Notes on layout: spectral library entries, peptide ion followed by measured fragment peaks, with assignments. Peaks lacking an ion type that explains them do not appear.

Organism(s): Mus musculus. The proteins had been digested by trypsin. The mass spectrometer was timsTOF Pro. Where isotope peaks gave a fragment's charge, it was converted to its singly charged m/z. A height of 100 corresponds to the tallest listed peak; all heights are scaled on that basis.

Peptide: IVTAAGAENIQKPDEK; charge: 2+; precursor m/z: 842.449
244.126	1	TAA internal
314.206	2	b3
329.143	1	AGAE internal
367.233	5	b4-H2O
372.151	1	GAEN internal
428.285	1	a5
456.278	3	b5
488.233	17	y4
584.342	3	b7
616.328	4	y5
744.388	4	y6
827.424	1	b9
833.437	2	precursor-H2O++
857.470	3	y7
922.501	1	b10-H2O
1068.569	2	b11
1083.533	1	y9-NH3
1100.547	2	y9
1210.594	3	y11-H2O
1228.609	5	y11
1299.652	3	y12
1370.689	4	y13
1471.737	29	y14
1683.886	100	precursor
Reliability: 99%

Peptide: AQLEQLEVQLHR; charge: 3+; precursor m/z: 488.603
295.147	14	y2-NH3
313.189	43	b3
326.694	16	y5++
382.702	37	y6-NH3++
425.262	16	y3
511.797	30	y8++
536.296	32	y4-NH3
553.322	48	y4
576.311	23	y9++
652.384	28	y5
687.870	23	y11-H2O++
781.430	100	y6
1004.551	48	y8-H2O
1022.562	15	y8
Reliability: 99%